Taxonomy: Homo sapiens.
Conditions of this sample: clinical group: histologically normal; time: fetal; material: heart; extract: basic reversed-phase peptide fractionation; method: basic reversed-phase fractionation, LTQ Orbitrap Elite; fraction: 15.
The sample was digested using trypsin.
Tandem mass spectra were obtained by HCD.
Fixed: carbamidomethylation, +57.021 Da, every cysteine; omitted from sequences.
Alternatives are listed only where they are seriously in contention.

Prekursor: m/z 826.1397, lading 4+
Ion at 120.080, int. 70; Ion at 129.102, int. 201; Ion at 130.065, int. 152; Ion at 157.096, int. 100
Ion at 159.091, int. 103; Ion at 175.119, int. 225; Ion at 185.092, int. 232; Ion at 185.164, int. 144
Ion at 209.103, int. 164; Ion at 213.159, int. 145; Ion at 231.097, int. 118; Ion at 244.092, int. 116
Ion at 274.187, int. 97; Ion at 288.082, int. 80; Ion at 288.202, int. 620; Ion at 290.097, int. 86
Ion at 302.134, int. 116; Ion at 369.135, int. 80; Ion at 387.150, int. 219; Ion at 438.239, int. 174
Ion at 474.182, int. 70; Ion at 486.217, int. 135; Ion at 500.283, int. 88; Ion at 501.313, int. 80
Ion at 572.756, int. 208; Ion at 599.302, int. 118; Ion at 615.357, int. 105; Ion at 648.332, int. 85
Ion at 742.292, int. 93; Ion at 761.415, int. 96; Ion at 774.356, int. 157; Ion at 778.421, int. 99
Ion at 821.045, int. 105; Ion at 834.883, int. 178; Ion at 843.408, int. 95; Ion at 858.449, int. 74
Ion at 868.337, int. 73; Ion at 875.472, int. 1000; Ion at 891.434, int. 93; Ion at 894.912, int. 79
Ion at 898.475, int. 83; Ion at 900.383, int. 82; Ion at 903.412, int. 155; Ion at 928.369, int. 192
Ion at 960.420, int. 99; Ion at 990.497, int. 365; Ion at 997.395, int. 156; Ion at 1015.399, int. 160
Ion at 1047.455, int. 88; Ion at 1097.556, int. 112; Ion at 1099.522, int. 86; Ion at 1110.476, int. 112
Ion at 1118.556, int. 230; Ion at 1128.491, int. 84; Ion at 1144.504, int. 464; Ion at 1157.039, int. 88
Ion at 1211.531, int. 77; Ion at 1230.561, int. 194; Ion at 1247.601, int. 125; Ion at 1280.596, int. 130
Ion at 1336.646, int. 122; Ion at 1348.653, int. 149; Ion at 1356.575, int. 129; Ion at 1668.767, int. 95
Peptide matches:
  (carb)-TPSSDVLVFDYTKHPSKPDPSGECNPDLR, 99%
Formula: C142H217N39O50S | Monoisotopic mass: 3300.5357 Da | Matched intensity: 41% | Source protein: Histone-binding protein RBBP4 (RBBP4, Q09028) | Protein positions: 144-172 | Observed mass: 3300.530 Da | Residues whose order the peaks leave open: T1-V6, L7-V8, Y11-H14, P15-K17, P18-D19, C24-N25, P26-D27
Peak assignments: immonium F 120.080, y1 175.119, y2 288.202, internal SSD 290.097, internal SDV 302.134, internal PSSD 387.150, internal PSSDV 486.217, y4 500.283, y10^2 572.756, internal PSSDVL 599.302, y6 774.356, y15^2 834.883, b23^3 843.408, y23^3 891.434, y16-NH3^2 894.912, y7 903.412, y8 960.420, y9 1047.455, y19^2 1099.522, y10 1144.504, y20^2 1157.039, y21^2 1230.561, y23^2 1336.646, y12 1356.575, y15 1668.767